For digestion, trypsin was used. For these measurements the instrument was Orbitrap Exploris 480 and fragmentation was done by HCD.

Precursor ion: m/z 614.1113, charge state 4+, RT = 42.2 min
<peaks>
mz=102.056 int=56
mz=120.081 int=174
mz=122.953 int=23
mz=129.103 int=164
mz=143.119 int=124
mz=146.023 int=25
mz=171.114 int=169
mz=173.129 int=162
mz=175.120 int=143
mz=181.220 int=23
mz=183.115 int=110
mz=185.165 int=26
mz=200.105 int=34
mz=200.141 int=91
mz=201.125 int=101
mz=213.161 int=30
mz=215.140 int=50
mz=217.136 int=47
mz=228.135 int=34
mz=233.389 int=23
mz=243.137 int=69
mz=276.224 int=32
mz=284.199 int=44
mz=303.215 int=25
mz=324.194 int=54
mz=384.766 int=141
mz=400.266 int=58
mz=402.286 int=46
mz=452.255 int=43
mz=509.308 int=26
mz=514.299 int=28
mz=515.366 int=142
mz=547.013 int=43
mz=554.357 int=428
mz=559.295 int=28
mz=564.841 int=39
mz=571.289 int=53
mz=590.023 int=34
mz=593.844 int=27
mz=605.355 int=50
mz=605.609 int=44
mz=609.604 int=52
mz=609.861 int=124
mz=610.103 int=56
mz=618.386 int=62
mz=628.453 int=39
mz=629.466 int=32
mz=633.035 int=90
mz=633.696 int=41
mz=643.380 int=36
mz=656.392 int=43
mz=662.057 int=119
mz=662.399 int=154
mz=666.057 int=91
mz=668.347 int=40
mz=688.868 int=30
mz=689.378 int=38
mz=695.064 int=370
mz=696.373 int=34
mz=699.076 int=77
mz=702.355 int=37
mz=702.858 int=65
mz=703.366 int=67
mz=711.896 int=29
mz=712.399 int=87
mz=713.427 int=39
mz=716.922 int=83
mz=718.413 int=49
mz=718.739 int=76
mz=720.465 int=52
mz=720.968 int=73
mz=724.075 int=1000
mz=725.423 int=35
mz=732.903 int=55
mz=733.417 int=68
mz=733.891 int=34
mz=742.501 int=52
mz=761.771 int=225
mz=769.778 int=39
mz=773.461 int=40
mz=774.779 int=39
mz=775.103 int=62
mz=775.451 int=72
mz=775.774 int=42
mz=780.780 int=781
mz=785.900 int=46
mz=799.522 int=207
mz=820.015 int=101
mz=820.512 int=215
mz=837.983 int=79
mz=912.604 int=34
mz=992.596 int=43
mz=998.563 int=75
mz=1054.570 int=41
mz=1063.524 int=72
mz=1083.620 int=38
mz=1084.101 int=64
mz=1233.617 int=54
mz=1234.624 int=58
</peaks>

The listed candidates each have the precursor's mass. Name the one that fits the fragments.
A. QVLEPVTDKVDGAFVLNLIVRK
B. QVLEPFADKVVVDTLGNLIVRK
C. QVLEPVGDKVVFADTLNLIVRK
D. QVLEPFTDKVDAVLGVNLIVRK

Option B. The b and y ion matches total 9 for A, 13 for B, 9 for C and 10 for D.

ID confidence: secure, 99%
Peaks accounted for: {"102.06": "imm. E", "120.08": "imm. F", "129.10": "y1-H2O", "200.14": "a2", "228.14": "b2", "303.22": "y2", "324.19": "b3-NH3", "400.27": "y7 2+", "402.29": "y3", "452.26": "b4-H2O", "515.37": "y4", "564.84": "y10 2+", "609.60": "precursor-H2O 4+", "609.86": "precursor-NH3 4+", "628.45": "y5", "662.06": "y18 3+", "696.37": "b6-H2O", "711.90": "b13-H2O 2+", "742.50": "y6", "769.78": "b21 3+", "799.52": "y7", "912.60": "y8", "992.60": "y18 2+"}